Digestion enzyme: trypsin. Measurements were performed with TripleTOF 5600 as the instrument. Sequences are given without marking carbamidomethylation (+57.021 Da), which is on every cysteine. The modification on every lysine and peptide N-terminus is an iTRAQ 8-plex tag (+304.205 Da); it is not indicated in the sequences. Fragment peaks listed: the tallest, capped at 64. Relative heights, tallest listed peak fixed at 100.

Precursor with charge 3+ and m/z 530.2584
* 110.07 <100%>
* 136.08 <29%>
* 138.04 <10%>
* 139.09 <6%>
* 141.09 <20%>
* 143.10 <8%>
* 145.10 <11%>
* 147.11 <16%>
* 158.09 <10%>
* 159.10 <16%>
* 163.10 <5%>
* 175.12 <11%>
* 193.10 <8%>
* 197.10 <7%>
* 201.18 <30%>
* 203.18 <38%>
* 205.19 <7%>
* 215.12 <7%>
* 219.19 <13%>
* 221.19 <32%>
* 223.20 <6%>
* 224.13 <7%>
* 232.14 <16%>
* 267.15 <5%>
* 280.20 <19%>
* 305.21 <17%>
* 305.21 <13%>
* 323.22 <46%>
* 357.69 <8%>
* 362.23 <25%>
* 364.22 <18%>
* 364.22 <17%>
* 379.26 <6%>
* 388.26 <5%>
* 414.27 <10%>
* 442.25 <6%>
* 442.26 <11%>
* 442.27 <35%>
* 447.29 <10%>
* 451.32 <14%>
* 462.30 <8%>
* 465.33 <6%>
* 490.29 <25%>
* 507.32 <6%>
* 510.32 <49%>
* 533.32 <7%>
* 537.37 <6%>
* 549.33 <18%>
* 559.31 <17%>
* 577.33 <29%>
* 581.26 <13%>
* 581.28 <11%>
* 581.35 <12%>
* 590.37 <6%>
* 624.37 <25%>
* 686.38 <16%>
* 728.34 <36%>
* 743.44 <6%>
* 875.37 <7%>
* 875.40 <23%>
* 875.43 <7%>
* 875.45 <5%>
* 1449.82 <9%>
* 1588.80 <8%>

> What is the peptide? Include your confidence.
- GQSHFFGYEGR [99%]

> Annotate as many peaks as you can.
110.07 (imm. H), 728.34 (y6), 577.33 (b3), 136.08 (imm. Y), 362.23 (b1), 490.29 (b2), 875.40 (y7), 549.33 (a3), 559.31 (b3-H2O), 232.14 (y2), 305.21 (cleaved tag), 581.26 (y5), 175.12 (y1), 158.09 (y1-NH3), 462.30 (a2), 357.69 (b4(2+))

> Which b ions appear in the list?
b1, b2, b3 and b4.

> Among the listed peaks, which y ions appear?
y1, y2, y5, y6 and y7.

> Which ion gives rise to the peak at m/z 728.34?
m/z 728.34 is identified as y6, representing the last 6 residues (FGYEGR), charge 1+.

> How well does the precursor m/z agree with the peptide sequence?
The calculated m/z is 530.2652, so the error is -12.8 ppm.